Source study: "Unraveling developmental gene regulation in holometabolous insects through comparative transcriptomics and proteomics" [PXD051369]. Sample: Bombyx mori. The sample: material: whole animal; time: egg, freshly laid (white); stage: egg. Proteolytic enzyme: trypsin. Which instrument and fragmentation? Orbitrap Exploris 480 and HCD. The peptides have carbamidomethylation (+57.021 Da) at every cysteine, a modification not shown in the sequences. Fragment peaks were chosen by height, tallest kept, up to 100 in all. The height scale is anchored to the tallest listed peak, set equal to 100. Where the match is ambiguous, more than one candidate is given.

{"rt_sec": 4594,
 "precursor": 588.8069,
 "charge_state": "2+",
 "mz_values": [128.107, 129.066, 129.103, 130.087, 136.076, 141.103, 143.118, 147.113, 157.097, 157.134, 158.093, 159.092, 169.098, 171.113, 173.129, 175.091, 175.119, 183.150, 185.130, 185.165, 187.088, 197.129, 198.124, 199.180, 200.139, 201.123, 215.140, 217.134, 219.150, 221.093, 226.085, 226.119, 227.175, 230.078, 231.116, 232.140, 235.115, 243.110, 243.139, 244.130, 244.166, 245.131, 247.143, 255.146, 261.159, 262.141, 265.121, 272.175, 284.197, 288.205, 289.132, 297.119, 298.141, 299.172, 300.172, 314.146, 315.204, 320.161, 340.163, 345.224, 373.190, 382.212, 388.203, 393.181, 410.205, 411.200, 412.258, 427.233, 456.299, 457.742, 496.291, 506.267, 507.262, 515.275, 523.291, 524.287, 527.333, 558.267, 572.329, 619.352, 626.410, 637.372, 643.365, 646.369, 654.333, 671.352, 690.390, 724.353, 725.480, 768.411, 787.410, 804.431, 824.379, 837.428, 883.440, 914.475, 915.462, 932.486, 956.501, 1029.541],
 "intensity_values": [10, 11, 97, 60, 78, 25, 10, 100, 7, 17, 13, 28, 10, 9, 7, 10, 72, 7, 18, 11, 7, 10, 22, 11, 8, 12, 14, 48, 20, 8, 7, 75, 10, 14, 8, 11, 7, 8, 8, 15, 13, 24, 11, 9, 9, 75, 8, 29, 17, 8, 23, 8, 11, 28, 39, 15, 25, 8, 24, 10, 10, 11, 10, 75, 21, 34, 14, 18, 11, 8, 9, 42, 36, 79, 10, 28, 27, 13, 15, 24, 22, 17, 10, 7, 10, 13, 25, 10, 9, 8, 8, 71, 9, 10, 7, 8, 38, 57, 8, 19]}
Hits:
1. FPQNALIMDK [99%]
Formula: C53H85N13O15S
Theoretical neutral mass: 1175.6009 Da
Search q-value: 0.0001
Protein: 3-hydroxypropionyl-coenzyme A dehydratase (101740084, A0A8R2AF55)
Fragment assignments:
mz,ion
129.103,y1-H2O
130.087,y1-NH3
147.113,y1
217.134,a2
244.130,y2-H2O
245.131,b2
262.141,y2
299.172,NAL internal
314.146,QNA internal
340.163,PQN internal
373.190,b3
393.181,y3
411.200,PQNA internal
412.258,NALI internal
427.233,QNAL internal
457.742,y8-H2O++
506.267,y4
515.275,y9++
524.287,PQNAL internal
558.267,b5
619.352,y5
637.372,PQNALI internal
654.333,b6-NH3
671.352,b6
690.390,y6
787.410,y7-NH3
804.431,y7
914.475,y8-H2O
932.486,y8
1029.541,y9